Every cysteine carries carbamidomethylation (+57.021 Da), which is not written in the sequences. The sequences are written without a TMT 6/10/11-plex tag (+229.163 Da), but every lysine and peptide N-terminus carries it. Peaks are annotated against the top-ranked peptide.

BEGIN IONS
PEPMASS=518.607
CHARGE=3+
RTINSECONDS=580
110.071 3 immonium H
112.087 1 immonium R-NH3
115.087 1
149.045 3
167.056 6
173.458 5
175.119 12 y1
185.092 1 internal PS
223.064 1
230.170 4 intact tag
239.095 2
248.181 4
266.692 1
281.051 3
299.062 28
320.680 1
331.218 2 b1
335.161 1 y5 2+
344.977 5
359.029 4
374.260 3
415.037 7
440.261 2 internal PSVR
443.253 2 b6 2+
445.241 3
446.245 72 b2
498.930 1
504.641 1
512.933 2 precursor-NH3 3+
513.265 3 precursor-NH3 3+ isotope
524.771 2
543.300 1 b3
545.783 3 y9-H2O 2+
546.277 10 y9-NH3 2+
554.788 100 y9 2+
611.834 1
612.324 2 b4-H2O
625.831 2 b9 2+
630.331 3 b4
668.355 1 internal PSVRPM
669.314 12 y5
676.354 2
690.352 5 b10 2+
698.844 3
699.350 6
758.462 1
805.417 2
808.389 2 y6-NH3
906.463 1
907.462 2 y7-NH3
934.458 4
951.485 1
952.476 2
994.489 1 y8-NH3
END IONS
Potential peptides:
1) TDPSVRPMHER [0.99]
Modified residues: only the fixed ones | Formula: C62[13C]4H109N20[15N]O20S | Theoretical neutral mass: 1552.7983 Da | Intensity explained: 70% | Backbone bonds with an ion: 7 of 10 | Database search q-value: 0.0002 | Protein: OCIA domain-containing protein 1 (OCIAD1, Q9NX40) | Location: 218-228 | Protein's organism: Homo sapiens | Stretches of unproven order: V5-R6, P7-H9

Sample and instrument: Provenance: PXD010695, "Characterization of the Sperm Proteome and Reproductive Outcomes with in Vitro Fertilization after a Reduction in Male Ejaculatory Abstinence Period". The sample is from Homo sapiens. Digestion was done with trypsin. MS2 spectra: HCD, acquired on Orbitrap Fusion.